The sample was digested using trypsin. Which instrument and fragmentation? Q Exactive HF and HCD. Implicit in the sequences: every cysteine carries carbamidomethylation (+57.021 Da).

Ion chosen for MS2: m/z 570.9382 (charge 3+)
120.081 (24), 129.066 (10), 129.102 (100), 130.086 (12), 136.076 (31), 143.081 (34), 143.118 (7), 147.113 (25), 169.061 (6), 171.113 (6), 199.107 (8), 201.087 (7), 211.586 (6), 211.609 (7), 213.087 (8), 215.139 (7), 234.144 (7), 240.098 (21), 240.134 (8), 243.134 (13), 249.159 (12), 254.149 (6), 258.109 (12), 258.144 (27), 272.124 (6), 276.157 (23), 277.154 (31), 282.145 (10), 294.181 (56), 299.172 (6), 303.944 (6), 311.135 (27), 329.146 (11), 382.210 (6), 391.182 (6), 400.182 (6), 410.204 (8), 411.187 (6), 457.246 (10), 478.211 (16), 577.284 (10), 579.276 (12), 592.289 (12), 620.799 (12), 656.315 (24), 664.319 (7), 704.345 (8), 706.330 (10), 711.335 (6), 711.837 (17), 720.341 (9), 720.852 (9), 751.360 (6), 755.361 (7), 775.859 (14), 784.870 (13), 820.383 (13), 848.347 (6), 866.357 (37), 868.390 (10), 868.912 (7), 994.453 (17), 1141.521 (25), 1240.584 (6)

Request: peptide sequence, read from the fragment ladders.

Given a precursor m/z of 570.9382 and a charge of 3+, the neutral mass equals 1709.793 Da.

Beginning at water plus a proton (19.018), read the y ions from the C-terminus:
y1 147.113: +128.095 = K
y2 276.157: +129.044 = E
y3 391.182: +115.025 = D
y4 478.211: +87.029 = S
y5 577.284: +99.073 = V
y6 706.330: +129.046 = E
y7 866.357: +160.027 = C(+57.02)
y8 994.453: +128.096 = K
y9 1141.521: +147.068 = F
y10 1240.584: +99.063 = V
From the last y ion up to MH+: 470.22 = a gap (residues unknown)

b series, read from the N-terminus, starting from a proton (1.007):
b2 143.081: +142.074 = maybe A + A
b3 272.124: +129.043 = E
b4 400.182: +128.058 = Q

Across the two ladders, b 400.182 to the complement of y 1240.584: 71.04 = A

The steps fix <gap 142.074>EQAVFKCEVSDEK, where a mass stands for residues that they leave open.

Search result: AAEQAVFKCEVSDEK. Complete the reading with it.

142.074 Da is AA, whose residues add up to 142.074.
The peptide's calculated mass is 1709.793 Da.

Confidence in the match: high
Assignments:
129.102 → y_1-H2O
866.357 → y_7
143.081 → b_2
258.144 → y_2-H2O
311.135 → int. AEQ-H2O
147.113 → y_1
1141.521 → y_9
120.081 → immonium F
656.315 → y_11++
276.157 → y_2
240.098 → int. EQ-H2O
711.837 → y_12-NH3++
994.453 → y_8
478.211 → y_4
775.859 → y_13-H2O++
784.870 → y_13++
820.383 → y_14++
620.799 → y_10++
258.109 → int. EQ
130.086 → y_1-NH3
329.146 → int. AEQ
577.284 → y_5
706.330 → y_6
720.341 → y_12++
143.118 → int. AV-CO
201.087 → int. AE
1240.584 → y_10
391.182 → y_3
711.335 → y_12-H2O++
848.347 → y_7-H2O
272.124 → b_3
400.182 → b_4
299.172 → int. QAV
171.113 → int. AV